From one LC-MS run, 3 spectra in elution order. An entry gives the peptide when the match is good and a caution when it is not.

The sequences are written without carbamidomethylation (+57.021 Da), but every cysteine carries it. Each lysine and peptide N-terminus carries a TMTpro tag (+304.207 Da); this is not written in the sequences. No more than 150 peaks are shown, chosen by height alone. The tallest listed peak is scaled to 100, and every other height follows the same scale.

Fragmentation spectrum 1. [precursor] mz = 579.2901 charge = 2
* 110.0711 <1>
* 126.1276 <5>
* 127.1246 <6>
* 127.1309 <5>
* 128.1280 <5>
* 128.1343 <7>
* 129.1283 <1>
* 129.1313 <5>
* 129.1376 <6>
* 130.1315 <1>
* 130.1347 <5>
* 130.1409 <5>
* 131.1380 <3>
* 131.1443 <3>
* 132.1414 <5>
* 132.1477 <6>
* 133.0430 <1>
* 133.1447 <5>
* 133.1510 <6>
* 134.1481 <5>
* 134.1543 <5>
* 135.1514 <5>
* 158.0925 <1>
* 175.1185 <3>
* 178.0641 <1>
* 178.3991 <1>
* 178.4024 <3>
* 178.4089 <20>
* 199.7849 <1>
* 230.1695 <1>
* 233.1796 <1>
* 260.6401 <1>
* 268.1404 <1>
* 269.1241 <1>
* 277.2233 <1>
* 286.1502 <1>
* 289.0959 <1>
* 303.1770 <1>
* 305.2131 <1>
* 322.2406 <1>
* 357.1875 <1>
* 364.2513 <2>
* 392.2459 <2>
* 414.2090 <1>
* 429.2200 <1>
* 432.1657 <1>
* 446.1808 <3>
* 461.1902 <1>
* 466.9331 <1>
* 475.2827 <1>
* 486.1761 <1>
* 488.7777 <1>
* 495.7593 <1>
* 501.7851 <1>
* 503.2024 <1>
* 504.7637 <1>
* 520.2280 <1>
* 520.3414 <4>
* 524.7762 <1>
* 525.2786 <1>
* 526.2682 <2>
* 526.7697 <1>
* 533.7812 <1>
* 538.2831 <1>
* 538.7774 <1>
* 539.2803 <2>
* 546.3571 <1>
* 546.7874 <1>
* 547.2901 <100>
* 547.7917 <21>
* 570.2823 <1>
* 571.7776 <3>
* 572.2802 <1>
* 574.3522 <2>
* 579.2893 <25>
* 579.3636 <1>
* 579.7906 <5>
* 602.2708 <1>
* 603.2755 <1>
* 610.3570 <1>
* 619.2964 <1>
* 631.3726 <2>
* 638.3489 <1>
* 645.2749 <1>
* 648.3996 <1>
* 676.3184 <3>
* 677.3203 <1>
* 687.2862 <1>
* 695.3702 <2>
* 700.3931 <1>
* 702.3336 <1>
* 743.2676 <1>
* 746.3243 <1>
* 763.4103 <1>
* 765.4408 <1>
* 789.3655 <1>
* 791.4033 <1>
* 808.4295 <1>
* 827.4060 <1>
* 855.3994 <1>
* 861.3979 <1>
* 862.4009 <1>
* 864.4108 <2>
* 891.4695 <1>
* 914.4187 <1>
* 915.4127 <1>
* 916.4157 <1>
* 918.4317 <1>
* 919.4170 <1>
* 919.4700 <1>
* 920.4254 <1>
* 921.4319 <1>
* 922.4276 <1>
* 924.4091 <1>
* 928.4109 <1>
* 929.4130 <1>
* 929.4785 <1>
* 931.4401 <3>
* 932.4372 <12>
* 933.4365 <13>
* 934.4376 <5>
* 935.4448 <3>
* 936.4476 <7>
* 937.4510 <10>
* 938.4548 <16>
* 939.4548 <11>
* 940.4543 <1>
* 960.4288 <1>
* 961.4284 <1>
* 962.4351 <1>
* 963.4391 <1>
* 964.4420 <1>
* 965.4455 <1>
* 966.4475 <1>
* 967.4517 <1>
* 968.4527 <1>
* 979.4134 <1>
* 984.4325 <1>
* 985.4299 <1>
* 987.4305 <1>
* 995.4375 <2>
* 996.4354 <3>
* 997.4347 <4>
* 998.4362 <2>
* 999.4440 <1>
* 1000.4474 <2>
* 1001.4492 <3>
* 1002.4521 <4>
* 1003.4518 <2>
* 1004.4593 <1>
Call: SM[Oxidation]VGCQR (fair)
Peaks accounted for:
y1 175.1185
y2 303.1770
y4 520.2280
y5 619.2964
b1 392.2459
b2 539.2803
b3 638.3489
b4 695.3702
b5 855.3994
y1-NH3 158.0925
y2-NH3 286.1502
y3-NH3 446.1808
y4-NH3 503.2024
y5-NH3 602.2708
y6-CH4SO 702.3336
b2-CH4SO 475.2827
b3-CH4SO 574.3522
b4-CH4SO 631.3726
b5-CH4SO 791.4033
a1 364.2513
a3 610.3570
a5 827.4060
parent-CH4SO 2+ 547.2901
parent-H2O 2+ 570.2823
parent 2+ 579.2893
C(cam) immonium 133.0430
tag ion 305.2131
reporter 126.1276
reporter 127.1246
reporter 127.1309
reporter 128.1280
reporter 128.1343
reporter 129.1283
reporter 129.1313
reporter 129.1376
reporter 130.1315
reporter 130.1347
reporter 130.1409
reporter 131.1380
reporter 131.1443
reporter 132.1414
reporter 132.1477
reporter 133.1447
reporter 133.1510
reporter 134.1481
reporter 134.1543
reporter 135.1514
parent-CH4SO 2+ isotope 547.7917
parent 2+ isotope 579.7906
y5-NH3 isotope 603.2755

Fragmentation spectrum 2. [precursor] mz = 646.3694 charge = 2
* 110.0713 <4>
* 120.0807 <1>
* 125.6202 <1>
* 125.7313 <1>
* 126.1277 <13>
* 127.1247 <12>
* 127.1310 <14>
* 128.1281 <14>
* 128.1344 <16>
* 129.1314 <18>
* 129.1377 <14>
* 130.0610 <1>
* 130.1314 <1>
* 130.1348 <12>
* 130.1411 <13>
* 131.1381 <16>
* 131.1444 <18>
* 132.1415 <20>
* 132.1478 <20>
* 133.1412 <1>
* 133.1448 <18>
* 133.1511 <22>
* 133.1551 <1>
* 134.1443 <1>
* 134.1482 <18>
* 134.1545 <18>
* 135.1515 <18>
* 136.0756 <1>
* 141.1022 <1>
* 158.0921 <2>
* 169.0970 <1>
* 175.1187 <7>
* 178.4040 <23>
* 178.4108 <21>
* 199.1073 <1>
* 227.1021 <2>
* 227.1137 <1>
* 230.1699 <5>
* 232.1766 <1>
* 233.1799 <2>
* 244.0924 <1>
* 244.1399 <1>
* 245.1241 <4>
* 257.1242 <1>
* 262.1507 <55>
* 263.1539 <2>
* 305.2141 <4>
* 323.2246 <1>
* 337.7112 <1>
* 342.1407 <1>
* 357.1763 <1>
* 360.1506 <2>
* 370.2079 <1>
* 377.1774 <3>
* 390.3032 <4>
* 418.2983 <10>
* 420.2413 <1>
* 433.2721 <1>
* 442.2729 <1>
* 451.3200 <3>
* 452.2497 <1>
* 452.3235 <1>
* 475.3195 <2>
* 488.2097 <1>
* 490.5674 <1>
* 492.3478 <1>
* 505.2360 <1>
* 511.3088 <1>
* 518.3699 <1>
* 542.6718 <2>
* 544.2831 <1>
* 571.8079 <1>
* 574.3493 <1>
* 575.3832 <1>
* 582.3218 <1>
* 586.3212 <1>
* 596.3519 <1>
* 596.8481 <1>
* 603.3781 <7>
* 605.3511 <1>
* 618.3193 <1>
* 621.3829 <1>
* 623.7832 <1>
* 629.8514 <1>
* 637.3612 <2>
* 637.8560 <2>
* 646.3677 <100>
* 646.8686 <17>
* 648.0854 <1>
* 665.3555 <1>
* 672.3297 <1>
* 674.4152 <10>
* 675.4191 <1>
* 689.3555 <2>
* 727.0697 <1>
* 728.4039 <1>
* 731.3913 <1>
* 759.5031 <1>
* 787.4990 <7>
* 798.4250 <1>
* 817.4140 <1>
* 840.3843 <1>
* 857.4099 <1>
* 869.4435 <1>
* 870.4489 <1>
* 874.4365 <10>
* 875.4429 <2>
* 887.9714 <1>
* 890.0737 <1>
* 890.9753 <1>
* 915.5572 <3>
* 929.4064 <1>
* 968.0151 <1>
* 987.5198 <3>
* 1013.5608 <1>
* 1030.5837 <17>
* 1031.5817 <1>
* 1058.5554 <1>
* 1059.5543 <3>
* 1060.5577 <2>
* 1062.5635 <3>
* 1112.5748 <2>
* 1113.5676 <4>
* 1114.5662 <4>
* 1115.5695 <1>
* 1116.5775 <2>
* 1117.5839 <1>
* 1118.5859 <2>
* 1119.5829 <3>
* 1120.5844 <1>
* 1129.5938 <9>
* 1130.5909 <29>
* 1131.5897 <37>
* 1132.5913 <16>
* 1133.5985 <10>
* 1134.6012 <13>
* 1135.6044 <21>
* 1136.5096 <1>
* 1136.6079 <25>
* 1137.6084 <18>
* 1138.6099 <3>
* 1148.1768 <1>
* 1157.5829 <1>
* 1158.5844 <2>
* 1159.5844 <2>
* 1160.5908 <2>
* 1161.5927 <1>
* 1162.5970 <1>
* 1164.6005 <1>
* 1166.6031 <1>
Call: LGQALQDSR (firm)
Protein match: Thioredoxin reductase 1, cytoplasmic (TXNRD1, Q16881); Position in protein: 226-234
Peaks accounted for:
y1 175.1187
y2 262.1507
y3 377.1774
y4 505.2360
y5 618.3193
y6 689.3555
y7 817.4140
y8 874.4365
b1 418.2983
b2 475.3195
b3 603.3781
b4 674.4152
b5 787.4990
b6 915.5572
b7 1030.5837
y1-NH3 158.0921
y2-H2O 244.1399
y2-NH3 245.1241
y3-NH3 360.1506
y4-NH3 488.2097
y6-NH3 672.3297
y8-NH3 857.4099
b7-NH3 1013.5608
a1 390.3032
a3 575.3832
a5 759.5031
parent-H2O 2+ 637.3612
parent 2+ 646.3677
int(GQA) 257.1242
int(LQD) 357.1763
int(GQAL) 370.2079
tag ion 305.2141
reporter 126.1277
reporter 127.1247
reporter 127.1310
reporter 128.1281
reporter 128.1344
reporter 129.1314
reporter 129.1377
reporter 130.1314
reporter 130.1348
reporter 130.1411
reporter 131.1381
reporter 131.1444
reporter 132.1415
reporter 132.1478
reporter 133.1412
reporter 133.1448
reporter 133.1511
reporter 133.1551
reporter 134.1443
reporter 134.1482
reporter 134.1545
reporter 135.1515
y2 isotope 263.1539
parent 2+ isotope 646.8686
b4 isotope 675.4191
y8 isotope 875.4429
b7 isotope 1031.5817

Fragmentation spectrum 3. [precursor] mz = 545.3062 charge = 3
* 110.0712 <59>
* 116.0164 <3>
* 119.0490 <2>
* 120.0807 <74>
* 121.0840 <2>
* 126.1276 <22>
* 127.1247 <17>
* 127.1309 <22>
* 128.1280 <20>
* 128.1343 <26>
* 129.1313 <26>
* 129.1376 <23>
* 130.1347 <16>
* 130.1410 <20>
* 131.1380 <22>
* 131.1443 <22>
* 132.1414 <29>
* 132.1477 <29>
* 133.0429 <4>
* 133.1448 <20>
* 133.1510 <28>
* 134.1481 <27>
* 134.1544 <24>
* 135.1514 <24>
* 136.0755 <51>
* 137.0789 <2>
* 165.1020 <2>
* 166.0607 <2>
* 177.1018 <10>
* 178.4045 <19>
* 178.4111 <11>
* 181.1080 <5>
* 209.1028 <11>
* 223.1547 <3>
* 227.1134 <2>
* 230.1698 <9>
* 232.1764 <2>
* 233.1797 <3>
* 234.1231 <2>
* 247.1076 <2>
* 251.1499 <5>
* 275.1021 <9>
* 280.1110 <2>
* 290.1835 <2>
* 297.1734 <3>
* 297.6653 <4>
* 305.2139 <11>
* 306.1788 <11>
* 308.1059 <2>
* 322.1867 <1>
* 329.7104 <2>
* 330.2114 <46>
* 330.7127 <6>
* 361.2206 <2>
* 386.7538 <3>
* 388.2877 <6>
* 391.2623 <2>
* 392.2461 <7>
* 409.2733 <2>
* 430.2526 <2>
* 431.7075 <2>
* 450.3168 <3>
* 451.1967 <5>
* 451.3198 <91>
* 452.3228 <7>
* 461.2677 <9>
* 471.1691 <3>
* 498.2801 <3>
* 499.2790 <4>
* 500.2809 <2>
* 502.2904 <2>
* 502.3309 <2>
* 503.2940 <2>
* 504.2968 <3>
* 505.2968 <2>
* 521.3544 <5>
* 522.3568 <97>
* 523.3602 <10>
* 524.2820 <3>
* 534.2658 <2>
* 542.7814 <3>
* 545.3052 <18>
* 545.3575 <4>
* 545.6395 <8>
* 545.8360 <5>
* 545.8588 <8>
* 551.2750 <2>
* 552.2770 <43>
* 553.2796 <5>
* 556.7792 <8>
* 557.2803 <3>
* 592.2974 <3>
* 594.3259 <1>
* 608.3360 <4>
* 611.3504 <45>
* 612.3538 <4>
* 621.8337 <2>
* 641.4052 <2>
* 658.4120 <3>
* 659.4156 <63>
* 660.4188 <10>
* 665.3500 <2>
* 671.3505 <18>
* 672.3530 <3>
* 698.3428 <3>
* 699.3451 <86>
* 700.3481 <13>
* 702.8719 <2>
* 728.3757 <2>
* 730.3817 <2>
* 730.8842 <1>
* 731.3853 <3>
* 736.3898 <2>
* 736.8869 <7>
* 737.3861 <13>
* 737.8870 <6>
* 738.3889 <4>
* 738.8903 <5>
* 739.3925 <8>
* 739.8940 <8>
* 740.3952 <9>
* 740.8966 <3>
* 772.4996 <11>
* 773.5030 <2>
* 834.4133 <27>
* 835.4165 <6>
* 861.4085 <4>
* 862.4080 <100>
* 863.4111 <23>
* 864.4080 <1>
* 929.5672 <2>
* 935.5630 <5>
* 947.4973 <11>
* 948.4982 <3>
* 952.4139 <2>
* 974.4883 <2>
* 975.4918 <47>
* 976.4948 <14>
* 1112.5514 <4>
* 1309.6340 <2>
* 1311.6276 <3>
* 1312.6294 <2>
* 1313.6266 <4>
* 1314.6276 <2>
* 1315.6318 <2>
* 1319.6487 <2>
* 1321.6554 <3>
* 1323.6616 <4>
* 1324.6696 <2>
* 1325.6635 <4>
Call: SCFYIHAK (firm)
Protein match: Probable ATP-dependent RNA helicase DDX6 (DDX6, P26196); Position in protein: 360-367
Peaks accounted for:
y1 451.3198
y2 522.3568
y3 659.4156
y3 2+ 330.2114
y4 772.4996
y4 2+ 386.7538
y5 935.5630
y7 2+ 621.8337
b1 392.2461
b2 552.2770
b3 699.3451
b4 862.4080
b5 975.4918
b6 1112.5514
b6 2+ 556.7792
b7 2+ 592.2974
y3-H2O 641.4052
b2-H2O 534.2658
a2 524.2820
a3 671.3505
a4 834.4133
a5 947.4973
parent 3+ 545.3052
int(HA-CO) 181.1080
int(HA) 209.1028
int(IH-CO) 223.1547
int(IH) 251.1499
int(CF-CO) 280.1110
int(CF) 308.1059
int(IHA) 322.1867
int(CFY) 471.1691
H immonium 110.0712
F immonium 120.0807
C(cam) immonium 133.0429
Y immonium 136.0755
tag ion 305.2139
reporter 126.1276
reporter 127.1247
reporter 127.1309
reporter 128.1280
reporter 128.1343
reporter 129.1313
reporter 129.1376
reporter 130.1347
reporter 130.1410
reporter 131.1380
reporter 131.1443
reporter 132.1414
reporter 132.1477
reporter 133.1448
reporter 133.1510
reporter 134.1481
reporter 134.1544
reporter 135.1514
F immonium isotope 121.0840
Y immonium isotope 137.0789
y3 2+ isotope 330.7127
y1 isotope 452.3228
y2 isotope 523.3602
parent 3+ isotope 545.6395
b2 isotope 553.2796
b6 2+ isotope 557.2803
y3 isotope 660.4188
a3 isotope 672.3530
b3 isotope 700.3481
y4 isotope 773.5030
a4 isotope 835.4165
b4 isotope 863.4111
b4 2nd isotope 864.4080
a5 isotope 948.4982
b5 isotope 976.4948

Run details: The sample was obtained from Homo sapiens. Protease for the digest: trypsin. MS/MS on Orbitrap Fusion Lumos, fragmentation by HCD.